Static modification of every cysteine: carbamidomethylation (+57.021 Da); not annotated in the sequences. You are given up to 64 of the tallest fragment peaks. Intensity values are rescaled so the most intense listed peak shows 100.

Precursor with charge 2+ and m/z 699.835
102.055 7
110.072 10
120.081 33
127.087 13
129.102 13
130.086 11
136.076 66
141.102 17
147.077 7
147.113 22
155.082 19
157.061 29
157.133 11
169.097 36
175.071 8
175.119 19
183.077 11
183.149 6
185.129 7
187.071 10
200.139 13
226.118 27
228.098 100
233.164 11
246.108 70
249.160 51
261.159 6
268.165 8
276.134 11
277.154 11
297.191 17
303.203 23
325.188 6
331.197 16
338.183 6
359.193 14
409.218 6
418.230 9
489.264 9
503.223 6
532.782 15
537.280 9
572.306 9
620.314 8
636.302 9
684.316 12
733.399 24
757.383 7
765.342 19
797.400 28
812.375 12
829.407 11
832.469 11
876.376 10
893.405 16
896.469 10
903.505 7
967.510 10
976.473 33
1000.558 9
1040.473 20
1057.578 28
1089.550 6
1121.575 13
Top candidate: SSALFQEM(+15.99)ADGVK
How sure: near certain
PTMs: oxidation on M8; Formula: C59H95N15O22S; Calculated mass: 1397.6497 Da; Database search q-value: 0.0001; Observed mass: 1397.655 Da; Stretches of unproven order: G11-V12
Assignments: 102.06 = Imm-E; 120.08 = Imm-F; 129.10 = y(1)-H2O; 130.09 = y(1)-NH3; 147.08 = a(2); 147.11 = y(1); 157.06 = b(2)-H2O; 175.07 = b(2); 228.10 = b(3)-H2O; 246.11 = b(3); 303.20 = y(3); 331.20 = a(4); 359.19 = b(4); 418.23 = y(4); 489.26 = y(5); 572.31 = y(6)-CH4SO; 636.30 = y(6); 765.34 = y(7); 829.41 = y(8)-CH4SO; 876.38 = y(8)-NH3; 893.41 = y(8); 976.47 = y(9)-CH4SO; 1040.47 = y(9); 1089.55 = y(10)-CH4SO
Probable co-eluting peptide: YLGPAVLM(+15.99)QAYR (2+, m/z 699.37): 175.12 = y(1); 277.15 = b(2); 338.18 = y(2); 409.22 = y(3); 537.28 = y(4); 684.32 = y(5); 797.40 = y(6); 896.47 = y(7); 1121.58 = y(10)

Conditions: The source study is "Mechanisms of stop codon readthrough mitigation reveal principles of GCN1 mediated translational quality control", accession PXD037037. Organisms in this study: Caenorhabditis elegans and Homo sapiens. Protein cleavage by trypsin. Instrument: Q Exactive HF, HCD.